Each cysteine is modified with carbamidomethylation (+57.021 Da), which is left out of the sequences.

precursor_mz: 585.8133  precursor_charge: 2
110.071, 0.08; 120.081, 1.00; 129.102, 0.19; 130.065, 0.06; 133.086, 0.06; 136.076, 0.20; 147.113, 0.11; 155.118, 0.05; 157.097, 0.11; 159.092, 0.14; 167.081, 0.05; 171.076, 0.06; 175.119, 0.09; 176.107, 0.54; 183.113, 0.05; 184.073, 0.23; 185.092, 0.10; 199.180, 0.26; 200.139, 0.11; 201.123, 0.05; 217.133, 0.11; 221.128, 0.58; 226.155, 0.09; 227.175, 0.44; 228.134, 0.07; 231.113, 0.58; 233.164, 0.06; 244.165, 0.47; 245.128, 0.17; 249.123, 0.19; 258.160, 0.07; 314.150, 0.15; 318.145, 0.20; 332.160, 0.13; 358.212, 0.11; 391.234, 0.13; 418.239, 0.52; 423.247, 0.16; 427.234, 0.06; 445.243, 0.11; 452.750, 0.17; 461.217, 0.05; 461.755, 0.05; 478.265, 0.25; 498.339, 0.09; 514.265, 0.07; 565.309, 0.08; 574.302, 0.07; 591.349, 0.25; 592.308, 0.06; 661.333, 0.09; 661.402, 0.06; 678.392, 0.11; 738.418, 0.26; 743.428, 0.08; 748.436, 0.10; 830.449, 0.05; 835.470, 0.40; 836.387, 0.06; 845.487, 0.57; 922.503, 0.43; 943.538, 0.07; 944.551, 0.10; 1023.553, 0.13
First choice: FTSPFISFPK
Assignment confidence: 99%
Mods: none | Molecular formula: C59H83N11O14 | Monoisotopic mass: 1169.6121 Da | Precursor error: -0.0 ppm | Share of listed intensity explained: 62% | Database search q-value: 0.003 | Protein match: FOG: RRM domain (A0A0F7SUX4) | Position in protein: 334-343 | Organism: Phaffia rhodozyma | Precursor neutral mass: 1169.612 Da | Specificity: one end was not made by the enzyme | Residues the ladder does not order: none
Fragment annotation: [(147.113, "y1"), (244.165, "y2"), (391.234, "y3"), (478.265, "y4"), (591.349, "y5"), (738.418, "y6"), (835.470, "y7"), (418.239, "y7++"), (922.503, "y8"), (461.755, "y8++"), (1023.553, "y9"), (249.123, "b2"), (129.102, "y1-H2O"), (226.155, "y2-H2O"), (452.750, "y8-H2O++"), (231.113, "b2-H2O"), (318.145, "b3-H2O"), (221.128, "a2"), (157.097, "int(SP-CO)"), (167.081, "int(SP-H2O)"), (183.113, "int(IS-H2O)"), (185.092, "int(SP)"), (201.123, "int(IS)"), (217.133, "int(PF-CO)"), (245.128, "int(PF)"), (314.150, "int(SPF-H2O)"), (332.160, "int(SPF)"), (358.212, "int(PFI)"), (445.243, "int(SPFI)"), (120.081, "imm F")]

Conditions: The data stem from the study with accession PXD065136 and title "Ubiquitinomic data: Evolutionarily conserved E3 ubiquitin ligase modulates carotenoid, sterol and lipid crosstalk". Sample origin: Phaffia rhodozyma. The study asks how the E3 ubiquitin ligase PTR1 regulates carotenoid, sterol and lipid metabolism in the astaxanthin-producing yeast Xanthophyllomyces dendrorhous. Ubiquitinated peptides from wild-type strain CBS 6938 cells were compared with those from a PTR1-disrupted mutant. Sample conditions: strain: CBS 6938; genotype: wild type; material: cells; time: 12 h culture; extract: K-ε-GG ubiquitin remnant peptide enrichment. Digestion protease: trypsin. Precursors were fragmented using HCD; instrument: Q Exactive HF-X.